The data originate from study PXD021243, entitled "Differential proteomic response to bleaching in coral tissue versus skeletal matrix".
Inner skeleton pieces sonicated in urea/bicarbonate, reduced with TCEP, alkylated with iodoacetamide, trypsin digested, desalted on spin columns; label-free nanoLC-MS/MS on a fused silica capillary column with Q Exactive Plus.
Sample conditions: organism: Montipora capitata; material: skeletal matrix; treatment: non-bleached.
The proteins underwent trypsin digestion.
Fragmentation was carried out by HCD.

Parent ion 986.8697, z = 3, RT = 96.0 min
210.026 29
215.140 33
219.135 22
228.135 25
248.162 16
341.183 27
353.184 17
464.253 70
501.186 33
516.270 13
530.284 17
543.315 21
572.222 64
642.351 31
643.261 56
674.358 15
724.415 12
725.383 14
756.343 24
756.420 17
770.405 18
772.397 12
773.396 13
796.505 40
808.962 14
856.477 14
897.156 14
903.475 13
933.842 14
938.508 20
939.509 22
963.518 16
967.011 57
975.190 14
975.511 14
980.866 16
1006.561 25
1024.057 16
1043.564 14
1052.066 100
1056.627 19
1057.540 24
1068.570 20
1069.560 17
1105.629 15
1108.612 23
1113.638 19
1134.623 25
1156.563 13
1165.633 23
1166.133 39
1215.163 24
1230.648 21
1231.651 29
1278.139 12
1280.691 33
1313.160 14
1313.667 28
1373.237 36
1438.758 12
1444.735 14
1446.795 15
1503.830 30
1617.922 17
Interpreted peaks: {"1052.066": "y21 2+", "464.253": "y4", "967.011": "y19 2+", "1166.133": "y23 2+ iso1", "215.140": "b2", "1503.830": "y14", "1006.561": "y9", "228.135": "internal GIG", "1215.163": "y24 2+", "1108.612": "y22 2+", "1165.633": "y23 2+", "938.508": "y18 2+", "530.284": "b5", "980.866": "precursor-H2O 3+", "1105.629": "y10", "808.962": "y15 2+", "856.477": "b8", "725.383": "b7-H2O", "1438.758": "b15-NH3"}
Best hit: TITDVVNIGIGGSDLGPLMVTEALKPYGK
How sure: 0.90
Could also be: nothing close
Formula: C132H220N32O42S
Backbone bonds with an ion: 12 of 28
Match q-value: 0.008
Precursor neutral mass: 2957.587 Da
Residues whose order the peaks leave open: T1-I2, T3-V5, G9-I10, G12-D14, G16-M19, T21-K25, P26-K29